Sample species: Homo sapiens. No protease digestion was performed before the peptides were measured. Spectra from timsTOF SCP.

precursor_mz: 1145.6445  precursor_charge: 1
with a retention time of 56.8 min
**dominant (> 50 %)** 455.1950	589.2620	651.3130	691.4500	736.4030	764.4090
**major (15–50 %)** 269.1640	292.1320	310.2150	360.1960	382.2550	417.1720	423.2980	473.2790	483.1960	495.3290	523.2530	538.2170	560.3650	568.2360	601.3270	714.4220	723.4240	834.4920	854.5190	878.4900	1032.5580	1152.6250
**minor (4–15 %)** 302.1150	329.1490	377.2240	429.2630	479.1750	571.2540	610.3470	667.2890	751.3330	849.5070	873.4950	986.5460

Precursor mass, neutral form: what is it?
With 1.00728 as the proton mass, (m/z − 1.00728) × 1 = 1144.637 Da.

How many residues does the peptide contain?
Residues: 9.

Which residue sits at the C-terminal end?
Leucine or isoleucine [L/I].

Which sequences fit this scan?
YQYPVIIHL
Certainty: 99%

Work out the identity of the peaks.
269.1640: y_2
292.1320: b_2
310.2150: int PVI
360.1960: int YPV
382.2550: y_3
423.2980: int PVII
455.1950: b_3
473.2790: int YPVI
495.3290: y_4
560.3650: int PVIIH
651.3130: b_5
691.4500: y_6
736.4030: a_6
764.4090: b_6
854.5190: y_7